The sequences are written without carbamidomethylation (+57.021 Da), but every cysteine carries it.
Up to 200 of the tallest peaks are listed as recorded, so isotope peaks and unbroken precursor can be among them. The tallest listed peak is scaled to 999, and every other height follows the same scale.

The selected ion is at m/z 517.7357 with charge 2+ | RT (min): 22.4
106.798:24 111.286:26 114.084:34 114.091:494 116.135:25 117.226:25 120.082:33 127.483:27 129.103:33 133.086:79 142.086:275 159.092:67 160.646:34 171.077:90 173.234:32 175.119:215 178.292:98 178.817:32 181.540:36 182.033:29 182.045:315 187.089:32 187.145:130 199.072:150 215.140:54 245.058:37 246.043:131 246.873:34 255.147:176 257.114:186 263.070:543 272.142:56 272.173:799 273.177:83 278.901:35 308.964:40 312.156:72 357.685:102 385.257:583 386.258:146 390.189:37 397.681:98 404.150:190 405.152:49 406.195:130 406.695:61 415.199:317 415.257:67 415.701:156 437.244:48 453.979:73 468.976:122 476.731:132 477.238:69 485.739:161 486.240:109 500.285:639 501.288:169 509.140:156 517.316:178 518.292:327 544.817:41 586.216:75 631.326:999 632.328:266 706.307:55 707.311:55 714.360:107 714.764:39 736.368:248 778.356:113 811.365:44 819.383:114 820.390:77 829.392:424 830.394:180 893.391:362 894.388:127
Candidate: (+42.01)-VDM(+15.99)MDLPR
ID confidence: very high
PTMs: acetylation on the N-terminus and oxidation on M3 | Calculated mass: 1033.4573 Da | Precursor mass error: -0.4 ppm | Cleavages seen: 7 of 7 | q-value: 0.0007
Fragment annotation: {"175.119": "y1", "272.173": "y2", "385.257": "y3", "500.285": "y4", "631.326": "y5", "778.356": "y6", "893.391": "y7", "142.086": "b1", "257.114": "b2", "404.150": "b3", "255.147": "y2-NH3", "714.360": "y6-CH4SO", "829.392": "y7-CH4SO", "586.216": "b5-CH4SO", "114.091": "a1", "485.739": "p-CH4SO^2", "263.070": "int DM(+15.99)", "509.140": "int DM(+15.99)MD", "273.177": "y2+i", "386.258": "y3+i", "405.152": "b3+i", "486.240": "p-CH4SO^2+i", "501.288": "y4+i", "632.328": "y5+i", "830.394": "y7-CH4SO+i", "894.388": "y7+i"}

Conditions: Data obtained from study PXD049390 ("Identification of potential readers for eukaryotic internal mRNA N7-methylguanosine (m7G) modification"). Source species: Homo sapiens. Sample details: strain: HepG2; material: cell lysate; extract: biotinylated RNA probe streptavidin pull-down; fraction: gel band 09. Protease: trypsin. Data were collected on Orbitrap Fusion Lumos.